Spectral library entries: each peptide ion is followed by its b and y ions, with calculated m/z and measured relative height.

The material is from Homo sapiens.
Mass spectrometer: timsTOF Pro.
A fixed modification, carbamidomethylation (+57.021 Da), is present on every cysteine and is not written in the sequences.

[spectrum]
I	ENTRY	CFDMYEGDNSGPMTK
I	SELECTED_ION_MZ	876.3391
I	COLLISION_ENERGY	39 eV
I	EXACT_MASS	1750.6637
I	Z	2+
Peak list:
(423.133, 999) = b3+
(533.275, 850) = y5+
(554.174, 829) = b4+
(620.307, 595) = y6+
(717.237, 117) = b5+
(734.350, 617) = y7+
(846.280, 829) = b6+
(906.399, 935) = y9+
(1018.328, 213) = b8+
(1035.441, 786) = y10+
(1198.505, 893) = y11+
(1329.545, 723) = y12+
(1373.477, 468) = b12+
(1444.572, 574) = y13+

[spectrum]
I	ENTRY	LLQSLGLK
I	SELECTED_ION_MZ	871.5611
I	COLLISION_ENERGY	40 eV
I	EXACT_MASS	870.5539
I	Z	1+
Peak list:
(317.218, 613) = y3+
(355.234, 999) = b3+
(517.334, 756) = y5+
(555.350, 588) = b5+
(612.372, 630) = b6+
(645.393, 856) = y6+
(725.456, 604) = b7+

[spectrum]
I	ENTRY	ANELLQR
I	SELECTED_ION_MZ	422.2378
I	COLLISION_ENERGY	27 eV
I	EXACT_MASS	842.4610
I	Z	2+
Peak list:
(303.178, 333) = y2+
(315.130, 411) = b3+
(416.262, 288) = y3+
(529.346, 999) = y4+
(658.388, 456) = y5+
(669.357, 411) = b6+
(772.431, 341) = y6+

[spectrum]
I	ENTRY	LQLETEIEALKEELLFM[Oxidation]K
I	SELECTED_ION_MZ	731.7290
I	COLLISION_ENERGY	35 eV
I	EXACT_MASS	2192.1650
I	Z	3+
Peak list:
(441.217, 360) = y3+
(619.347, 666) = y10++
(667.385, 503) = y5+
(683.868, 564) = y11++
(855.455, 741) = y14++
(976.518, 999) = y16++
(1053.565, 374) = y8+
(1366.729, 428) = y11+

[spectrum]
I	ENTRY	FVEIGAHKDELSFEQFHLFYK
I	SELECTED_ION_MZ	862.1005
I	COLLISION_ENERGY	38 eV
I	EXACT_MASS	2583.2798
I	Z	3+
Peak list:
(247.144, 619) = b2+
(310.176, 290) = y2+
(376.187, 509) = b3+
(457.245, 442) = y3+
(491.761, 999) = y7++
(499.259, 447) = b9++
(570.329, 414) = y4+
(617.329, 300) = b6+
(620.322, 552) = b11++
(629.816, 690) = y9++
(707.388, 795) = y5+
(754.388, 442) = b7+
(851.909, 514) = y13++
(854.456, 680) = y6+
(865.923, 309) = b15++
(882.483, 433) = b8+
(982.515, 457) = y7+
(984.486, 666) = y15++
(1007.987, 485) = b17++
(1020.005, 509) = y16++
(1048.515, 62) = y17++
(1064.529, 400) = b18++
(1105.057, 333) = y18++
(1111.557, 395) = y8+
(1126.553, 152) = b10+
(1169.579, 409) = y19++
(1219.594, 490) = b20++
(1239.637, 219) = b11+
(1258.625, 323) = y9+
(1345.658, 157) = y10+
(1602.780, 128) = b14+

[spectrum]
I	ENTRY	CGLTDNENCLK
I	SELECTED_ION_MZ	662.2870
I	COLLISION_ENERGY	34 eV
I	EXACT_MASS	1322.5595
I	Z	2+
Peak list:
(260.197, 774) = y2+
(331.143, 532) = b3+
(420.228, 588) = y3+
(777.356, 926) = y6+
(892.383, 999) = y7+
(904.346, 669) = b8+
(993.431, 653) = y8+
(1106.515, 427) = y9+
(1163.536, 282) = y10+

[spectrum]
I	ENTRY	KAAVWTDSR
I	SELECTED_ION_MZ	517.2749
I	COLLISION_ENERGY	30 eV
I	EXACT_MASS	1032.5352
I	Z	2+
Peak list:
(262.151, 738) = y2+
(271.176, 177) = b3+
(664.305, 489) = y5+
(763.373, 519) = y6+
(772.399, 236) = b7+
(834.410, 519) = y7+
(905.448, 999) = y8+

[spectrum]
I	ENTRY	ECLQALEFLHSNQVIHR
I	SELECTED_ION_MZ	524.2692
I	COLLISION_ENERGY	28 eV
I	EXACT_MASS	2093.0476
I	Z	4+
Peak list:
(312.178, 831) = y2+
(425.262, 559) = y3+
(495.765, 735) = y8++
(524.330, 599) = y4+
(552.307, 967) = y9++
(602.260, 887) = b5+
(625.841, 743) = y10++
(690.363, 855) = y11++
(715.344, 536) = b6+
(766.432, 392) = y6+
(782.423, 999) = y13++
(853.464, 559) = y7+
(990.523, 671) = y8+
(1103.607, 408) = y9+

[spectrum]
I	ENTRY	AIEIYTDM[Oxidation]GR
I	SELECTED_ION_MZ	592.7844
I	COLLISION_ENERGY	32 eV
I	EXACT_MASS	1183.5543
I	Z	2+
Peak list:
(314.171, 274) = b3+
(427.255, 483) = b4+
(494.203, 109) = y4+
(595.250, 999) = y5+
(758.314, 350) = y6+
(871.398, 189) = y7+
(1000.440, 278) = y8+

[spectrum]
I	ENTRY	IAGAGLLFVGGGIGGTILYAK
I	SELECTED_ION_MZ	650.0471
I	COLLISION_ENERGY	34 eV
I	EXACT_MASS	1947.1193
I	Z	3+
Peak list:
(370.208, 310) = b5+
(483.293, 446) = b6+
(494.297, 543) = y4+
(596.377, 921) = b7+
(708.429, 757) = y6+
(743.445, 194) = b8+
(765.451, 970) = y7+
(822.472, 824) = y8+
(842.513, 931) = b9+
(1013.578, 407) = b12+
(1049.599, 485) = y11+
(1106.620, 999) = y12+

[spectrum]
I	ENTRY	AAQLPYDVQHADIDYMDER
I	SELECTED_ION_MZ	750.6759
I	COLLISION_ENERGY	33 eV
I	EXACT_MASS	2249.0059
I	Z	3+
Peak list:
(271.140, 406) = b3+
(304.162, 463) = y2+
(384.224, 604) = b4+
(471.205, 751) = y7++
(481.277, 384) = b5+
(550.229, 734) = y4+
(632.767, 886) = y10++
(655.312, 559) = b12++
(696.796, 519) = y11++
(713.292, 722) = y5+
(746.330, 531) = y12++
(803.844, 807) = y13++
(828.319, 756) = y6+
(850.899, 356) = b15++
(885.375, 717) = y14++
(933.902, 457) = y15++
(941.403, 406) = y7+
(990.444, 999) = y16++
(1054.473, 931) = y17++
(1056.430, 429) = y8+
(1089.992, 277) = y18++
(1127.467, 288) = y9+
(1194.590, 553) = b11+
(1264.526, 107) = y10+
(1392.585, 485) = y11+
(1491.653, 135) = y12+

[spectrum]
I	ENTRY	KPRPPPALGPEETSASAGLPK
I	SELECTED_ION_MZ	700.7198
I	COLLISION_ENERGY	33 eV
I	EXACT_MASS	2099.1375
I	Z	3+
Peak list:
(244.166, 215) = y2+
(357.250, 270) = y3+
(414.271, 275) = y4+
(457.782, 999) = b9++
(485.308, 223) = y5+
(570.830, 28) = b11++
(593.801, 256) = y12++
(622.312, 217) = y13++
(635.351, 319) = b12++
(643.377, 261) = y7+
(673.414, 176) = b6+
(685.875, 303) = b13++
(730.409, 176) = y8+
(744.452, 226) = b7+
(764.910, 41) = b15++
(831.457, 300) = y9+
(857.536, 366) = b8+
(859.952, 182) = y18++
(872.455, 311) = b18++
(914.557, 171) = b9+
(928.997, 168) = b19++
(938.002, 421) = y19++
(960.500, 330) = y10+
(977.523, 173) = b20++
(986.529, 283) = y20++
(1089.542, 234) = y11+
(1186.595, 132) = y12+
(1243.616, 305) = y13+

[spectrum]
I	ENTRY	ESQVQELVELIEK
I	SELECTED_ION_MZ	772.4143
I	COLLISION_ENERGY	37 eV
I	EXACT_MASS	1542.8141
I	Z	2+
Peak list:
(345.140, 868) = b3+
(444.209, 363) = b4+
(502.324, 389) = y4+
(572.267, 999) = b5+
(631.366, 410) = y5+
(701.310, 447) = b6+
(730.435, 284) = y6+
(843.519, 373) = y7+
(972.561, 442) = y8+
(1042.505, 242) = b9+
(1100.620, 394) = y9+
(1199.688, 473) = y10+